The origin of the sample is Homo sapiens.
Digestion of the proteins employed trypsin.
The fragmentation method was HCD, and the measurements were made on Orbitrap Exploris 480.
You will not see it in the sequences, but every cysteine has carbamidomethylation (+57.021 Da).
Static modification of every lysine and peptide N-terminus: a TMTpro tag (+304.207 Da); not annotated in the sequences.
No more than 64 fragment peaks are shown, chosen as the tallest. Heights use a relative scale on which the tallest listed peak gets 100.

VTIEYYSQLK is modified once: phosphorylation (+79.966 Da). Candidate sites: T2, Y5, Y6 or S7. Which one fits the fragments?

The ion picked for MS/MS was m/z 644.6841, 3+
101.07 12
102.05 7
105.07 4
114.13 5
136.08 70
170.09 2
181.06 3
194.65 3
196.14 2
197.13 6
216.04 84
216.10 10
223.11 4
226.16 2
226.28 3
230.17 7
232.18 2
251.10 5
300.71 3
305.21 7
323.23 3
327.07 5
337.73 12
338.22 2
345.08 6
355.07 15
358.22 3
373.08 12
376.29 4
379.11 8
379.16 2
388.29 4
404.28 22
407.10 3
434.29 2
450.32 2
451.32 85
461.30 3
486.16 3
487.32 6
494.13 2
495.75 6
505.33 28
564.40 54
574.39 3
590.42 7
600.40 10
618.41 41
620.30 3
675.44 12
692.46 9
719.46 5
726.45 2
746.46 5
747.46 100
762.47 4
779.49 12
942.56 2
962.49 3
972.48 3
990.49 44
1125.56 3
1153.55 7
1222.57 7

Y5 bears the modification, and the peptide is VTIEY(ph)YSQLK. y5 at 942.56 and b5 at 990.49 can be matched with the modification on Y5, but not with it on Y6. y4 at 779.49, b5 at 990.49 and b6 at 1153.55 can be explained by Y5 but not by S7. What is seen for b2 at 505.33, b3 at 618.41 and b4 at 747.46 fits Y5 and does not fit T2.

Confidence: 99%
Labelled peaks: 101.07 -> immonium Q | 102.05 -> immonium E | 136.08 -> immonium Y | 216.04 -> immonium Y(ph) | 216.10 -> int. SQ | 223.11 -> int. YS-CO | 226.16 -> y1(2+) | 251.10 -> int. YS | 305.21 -> cleaved tag | 338.22 -> y3-NH3(2+) | 345.08 -> int. EY(ph)-CO | 355.07 -> int. EY(ph)-H2O | 373.08 -> int. EY(ph) | 376.29 -> a1 | 379.11 -> int. Y(ph)Y-CO | 379.16 -> int. YSQ | 404.28 -> b1 | 407.10 -> int. Y(ph)Y | 434.29 -> y1-NH3 | 451.32 -> y1 | 486.16 -> int. IEY(ph) | 487.32 -> b2-H2O | 494.13 -> int. Y(ph)YS | 505.33 -> b2 | 564.40 -> y2 | 590.42 -> a3 | 600.40 -> b3-H2O | 618.41 -> b3 | 675.44 -> y3-NH3 | 692.46 -> y3 | 719.46 -> a4 | 747.46 -> b4 | 762.47 -> y4-NH3 | 779.49 -> y4 | 942.56 -> y5 | 962.49 -> a5 | 972.48 -> b5-H2O | 990.49 -> b5 | 1125.56 -> a6 | 1153.55 -> b6 | 1222.57 -> b7-H2O